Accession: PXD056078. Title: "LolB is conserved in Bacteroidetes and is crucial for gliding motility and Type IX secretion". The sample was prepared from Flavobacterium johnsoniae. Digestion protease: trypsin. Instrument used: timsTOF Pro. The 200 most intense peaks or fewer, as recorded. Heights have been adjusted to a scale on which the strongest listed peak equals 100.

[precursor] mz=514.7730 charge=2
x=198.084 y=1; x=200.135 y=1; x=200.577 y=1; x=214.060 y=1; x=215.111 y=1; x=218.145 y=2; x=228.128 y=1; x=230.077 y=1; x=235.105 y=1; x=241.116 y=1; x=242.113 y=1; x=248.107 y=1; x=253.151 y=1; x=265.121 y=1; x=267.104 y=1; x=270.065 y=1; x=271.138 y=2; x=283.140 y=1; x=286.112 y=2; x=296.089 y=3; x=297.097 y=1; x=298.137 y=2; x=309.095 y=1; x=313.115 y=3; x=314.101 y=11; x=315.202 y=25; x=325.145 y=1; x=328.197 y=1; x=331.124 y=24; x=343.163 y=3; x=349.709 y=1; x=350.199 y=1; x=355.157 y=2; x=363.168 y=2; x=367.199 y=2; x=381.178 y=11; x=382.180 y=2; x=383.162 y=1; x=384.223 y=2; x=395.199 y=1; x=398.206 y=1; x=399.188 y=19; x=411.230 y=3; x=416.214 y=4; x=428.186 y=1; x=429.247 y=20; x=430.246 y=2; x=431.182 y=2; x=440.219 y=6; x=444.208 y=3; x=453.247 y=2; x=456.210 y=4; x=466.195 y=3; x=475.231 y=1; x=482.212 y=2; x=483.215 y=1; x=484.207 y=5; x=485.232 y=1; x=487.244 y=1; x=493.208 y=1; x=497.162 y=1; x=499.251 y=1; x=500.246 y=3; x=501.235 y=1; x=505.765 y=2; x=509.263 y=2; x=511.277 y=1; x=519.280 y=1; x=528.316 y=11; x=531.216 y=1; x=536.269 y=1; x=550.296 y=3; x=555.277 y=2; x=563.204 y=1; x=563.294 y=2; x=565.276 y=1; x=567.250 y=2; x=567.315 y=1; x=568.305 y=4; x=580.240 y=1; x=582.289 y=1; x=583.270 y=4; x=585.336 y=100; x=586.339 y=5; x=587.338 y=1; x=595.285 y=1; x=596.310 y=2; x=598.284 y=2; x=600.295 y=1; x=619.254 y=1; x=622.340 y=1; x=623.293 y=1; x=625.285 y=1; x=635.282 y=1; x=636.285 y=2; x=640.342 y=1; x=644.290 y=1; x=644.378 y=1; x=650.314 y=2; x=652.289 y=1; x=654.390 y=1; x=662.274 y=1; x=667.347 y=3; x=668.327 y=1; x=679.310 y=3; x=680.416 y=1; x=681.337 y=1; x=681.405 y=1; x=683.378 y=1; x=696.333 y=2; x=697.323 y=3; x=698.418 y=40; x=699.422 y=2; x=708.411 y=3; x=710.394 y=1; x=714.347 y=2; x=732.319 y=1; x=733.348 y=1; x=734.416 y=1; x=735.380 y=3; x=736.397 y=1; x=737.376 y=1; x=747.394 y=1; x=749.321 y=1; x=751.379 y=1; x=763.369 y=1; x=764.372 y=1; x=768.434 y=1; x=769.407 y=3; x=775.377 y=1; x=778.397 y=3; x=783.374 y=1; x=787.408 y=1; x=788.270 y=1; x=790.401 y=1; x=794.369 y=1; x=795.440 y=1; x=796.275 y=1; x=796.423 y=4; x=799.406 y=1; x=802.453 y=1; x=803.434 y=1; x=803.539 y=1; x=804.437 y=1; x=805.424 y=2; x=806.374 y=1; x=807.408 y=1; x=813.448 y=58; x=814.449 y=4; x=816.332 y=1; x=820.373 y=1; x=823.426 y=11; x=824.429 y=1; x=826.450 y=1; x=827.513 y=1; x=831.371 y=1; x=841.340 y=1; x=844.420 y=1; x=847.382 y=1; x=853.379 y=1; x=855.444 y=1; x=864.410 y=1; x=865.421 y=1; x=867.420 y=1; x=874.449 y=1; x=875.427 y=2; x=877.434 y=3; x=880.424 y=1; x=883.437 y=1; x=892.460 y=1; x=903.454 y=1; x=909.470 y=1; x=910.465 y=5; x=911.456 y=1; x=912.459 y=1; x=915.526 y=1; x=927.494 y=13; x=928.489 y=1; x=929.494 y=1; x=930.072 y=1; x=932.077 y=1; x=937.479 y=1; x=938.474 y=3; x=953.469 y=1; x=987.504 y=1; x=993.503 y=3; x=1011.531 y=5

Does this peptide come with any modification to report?
Negative.

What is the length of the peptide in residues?
Residue count: 10.

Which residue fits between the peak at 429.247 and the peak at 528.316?
The spacing comes out at 99.069. That corresponds to valine (V), residue mass 99.068.

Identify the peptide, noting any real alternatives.
TNDLGVNPAK
Probability correct: 99%
Also possible: -

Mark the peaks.
mz,ion
198.084,b2-H2O+
230.077,internal ND
271.138,internal GVN
283.140,internal NPA
313.115,b3-H2O+
314.101,b3-NH3+
315.202,y3+
331.124,b3+
343.163,internal NDL
349.709,y7++
384.223,internal LGVN
416.214,a4+
429.247,y4+
430.246,y4+ 13C
444.208,b4+
484.207,b5-NH3+
501.235,b5+
505.765,prec-H2O++
528.316,y5+
568.305,y6-NH3+
582.289,b6-H2O+
583.270,b6-NH3+
585.336,y6+
586.339,y6+ 13C
587.338,y6+ 13C2
600.295,b6+
681.405,y7-NH3+
696.333,b7-H2O+
697.323,b7-NH3+
698.418,y7+
699.422,y7+ 13C
714.347,b7+
794.369,b8-NH3+
795.440,y8-H2O+
796.423,y8-NH3+
813.448,y8+
814.449,y8+ 13C
864.410,b9-H2O+
865.421,b9-NH3+
909.470,y9-H2O+
910.465,y9-NH3+
927.494,y9+
928.489,y9+ 13C

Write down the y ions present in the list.
y3, y4, y5, y6, y7, y8 and y9.